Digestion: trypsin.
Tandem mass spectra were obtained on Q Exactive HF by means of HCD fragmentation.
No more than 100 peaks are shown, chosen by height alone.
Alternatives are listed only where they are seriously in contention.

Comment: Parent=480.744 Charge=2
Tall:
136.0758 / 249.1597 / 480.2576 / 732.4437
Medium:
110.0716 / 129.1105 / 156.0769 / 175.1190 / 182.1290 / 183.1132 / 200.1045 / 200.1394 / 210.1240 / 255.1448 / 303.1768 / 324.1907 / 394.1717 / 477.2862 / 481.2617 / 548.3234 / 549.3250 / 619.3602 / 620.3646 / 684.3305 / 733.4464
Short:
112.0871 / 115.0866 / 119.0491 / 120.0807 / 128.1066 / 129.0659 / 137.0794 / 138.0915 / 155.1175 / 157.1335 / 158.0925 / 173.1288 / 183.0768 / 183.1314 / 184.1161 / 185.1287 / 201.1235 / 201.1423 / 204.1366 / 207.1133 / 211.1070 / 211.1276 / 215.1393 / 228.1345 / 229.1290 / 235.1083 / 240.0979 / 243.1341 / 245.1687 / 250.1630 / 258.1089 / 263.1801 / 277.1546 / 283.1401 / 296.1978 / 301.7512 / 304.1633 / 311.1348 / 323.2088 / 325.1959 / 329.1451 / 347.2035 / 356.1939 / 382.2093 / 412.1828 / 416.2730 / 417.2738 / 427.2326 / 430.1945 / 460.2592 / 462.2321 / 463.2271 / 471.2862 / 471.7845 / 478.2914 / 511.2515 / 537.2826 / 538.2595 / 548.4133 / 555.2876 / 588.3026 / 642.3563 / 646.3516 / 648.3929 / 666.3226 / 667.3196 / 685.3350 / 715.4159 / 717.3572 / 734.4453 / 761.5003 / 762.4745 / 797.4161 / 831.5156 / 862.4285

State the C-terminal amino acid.
It is histidine (H).

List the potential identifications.
YIEQATVH, 0.99

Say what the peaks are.
110.0716 = imm H | 136.0758 = imm Y | 137.0794 = imm Y M+1 | 156.0769 = y1 | 249.1597 = a2 | 250.1630 = a2 M+1 | 255.1448 = y2 | 277.1546 = b2 | 311.1348 = EQA-H2O internal | 329.1451 = EQA internal | 356.1939 = y3 | 427.2326 = y4 | 430.1945 = EQAT internal | 537.2826 = y5-H2O | 538.2595 = y5-NH3 | 555.2876 = y5 | 666.3226 = y6-H2O | 667.3196 = y6-H2O M+1 | 684.3305 = y6 | 685.3350 = y6 M+1 | 797.4161 = y7

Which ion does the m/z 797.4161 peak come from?
At m/z 797.4161 the ion is y7, which denotes the last 7 residues (IEQATVH), charge 1+.

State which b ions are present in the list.
b2.

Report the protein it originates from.
Cytoplasmic FMR1-interacting protein 1 (CYFIP1, Q7L576), residues 59 to 66 (not unique: other genes encoding it, 1).

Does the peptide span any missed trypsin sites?
The peptide contains none.